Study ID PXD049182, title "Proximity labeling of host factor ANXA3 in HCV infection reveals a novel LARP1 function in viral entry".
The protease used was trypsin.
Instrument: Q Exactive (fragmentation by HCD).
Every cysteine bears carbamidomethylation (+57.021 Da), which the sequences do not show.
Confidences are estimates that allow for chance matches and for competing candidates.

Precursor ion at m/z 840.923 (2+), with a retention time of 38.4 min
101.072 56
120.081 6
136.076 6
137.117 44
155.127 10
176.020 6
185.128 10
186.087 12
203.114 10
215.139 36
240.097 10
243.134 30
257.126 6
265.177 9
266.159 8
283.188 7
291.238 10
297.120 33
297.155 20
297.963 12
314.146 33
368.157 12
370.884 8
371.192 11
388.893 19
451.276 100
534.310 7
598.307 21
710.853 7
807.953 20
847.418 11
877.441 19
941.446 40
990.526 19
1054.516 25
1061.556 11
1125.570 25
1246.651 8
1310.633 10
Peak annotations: 155.127 y1 +K(+8), 283.188 y2 +Q, 451.276 y4 +PA, 598.307 y5 +M(ox), 941.446 y8 +DDL, 1054.516 y9 +I, 1125.570 y10 +A, 1310.633 y12 +GQ, 243.134 b2 +LE, 371.192 b3 +Q, 137.117 y1-18, 266.159 y2-17, 534.310 y5-64, 1246.651 y12-64, 710.853 y13-18^2, 215.139 a2, 185.128 AI internal, 186.087 QG internal, 257.126 GQA internal, 297.155 PAQ internal, 314.146 QGQ internal, 101.072 Q immonium
Call: LEQGQAIDDLM(ox)PAQK(+8), 99%
Modified residues: oxidation on M11 and a heavy SILAC label on K15; Theoretical neutral mass: 1679.8280 Da; Explained intensity: 71%; From protein: Creatine kinase B-type (CKB, P12277); Order not fixed by the main ion series: L1-E2, G4-Q5, D8-L10, P12-A13